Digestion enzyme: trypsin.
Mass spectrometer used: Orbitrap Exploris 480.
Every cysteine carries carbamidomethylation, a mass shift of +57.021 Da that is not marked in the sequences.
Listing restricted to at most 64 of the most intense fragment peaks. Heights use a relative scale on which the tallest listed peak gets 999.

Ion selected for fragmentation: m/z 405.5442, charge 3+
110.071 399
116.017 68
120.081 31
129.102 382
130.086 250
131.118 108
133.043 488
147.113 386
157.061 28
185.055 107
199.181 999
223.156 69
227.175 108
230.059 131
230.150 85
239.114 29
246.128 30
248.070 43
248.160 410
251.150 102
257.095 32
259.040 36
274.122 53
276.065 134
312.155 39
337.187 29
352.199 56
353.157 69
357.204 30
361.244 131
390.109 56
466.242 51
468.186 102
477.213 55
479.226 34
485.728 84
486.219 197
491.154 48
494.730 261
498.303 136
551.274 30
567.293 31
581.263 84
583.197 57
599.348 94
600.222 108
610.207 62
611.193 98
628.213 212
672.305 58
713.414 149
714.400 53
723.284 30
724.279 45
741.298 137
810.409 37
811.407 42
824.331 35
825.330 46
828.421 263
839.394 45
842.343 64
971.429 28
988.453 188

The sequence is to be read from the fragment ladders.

Converting the precursor at m/z 405.5442 (3+) to neutral mass gives 1213.611 Da.

Beginning at water plus a proton (19.018), read the y ions from the C-terminus:
y1 147.113: +128.095 = K
y2 248.160: +101.047 = T
y3 361.244: +113.084 = L/I
y4 498.303: +137.059 = H
y5 599.348: +101.045 = T
y7 828.421: +229.073 = a gap consistent with D + N
y8 988.453: +160.032 = C(+57.02)
From the end of the y ladder to the whole peptide (MH+): 226.17 = a mass that would fit L/I + L/I

Combined: (226.17 Da)C(229.073 Da)THLTK. These steps give only the mass of each gap. I and L are not distinguished.

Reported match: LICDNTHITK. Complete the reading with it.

226.17 Da is LI, whose residues add up to 226.168.
229.073 Da is DN, whose residues add up to 229.070.
The peptide's calculated mass is 1213.613 Da.

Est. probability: 99%
Interpreted peaks: 147.11 y1 +K, 248.16 y2 +T, 361.24 y3 +I, 498.30 y4 +H, 599.35 y5 +T, 357.20 y6++ +N, 828.42 y7 +D, 988.45 y8 +C, 494.73 y8++, 551.27 y9++ +I, 227.18 b2 +LI, 129.10 y1-H2O, 130.09 y1-NH3, 230.15 y2-H2O, 810.41 y7-H2O, 971.43 y8-NH3, 485.73 y8-H2O++, 486.22 y8-NH3++, 199.18 a2, 223.16 HI-CO internal, 239.11 TH internal, 246.13 IC-CO internal, 248.07 CD-CO internal, 251.15 HI internal, 274.12 IC internal, 276.07 CD internal, 352.20 THI internal, 353.16 NTH internal, 390.11 CDN internal, 466.24 NTHI internal, 468.19 DNTH internal, 491.15 CDNT internal, 110.07 H immonium, 133.04 C(cam) immonium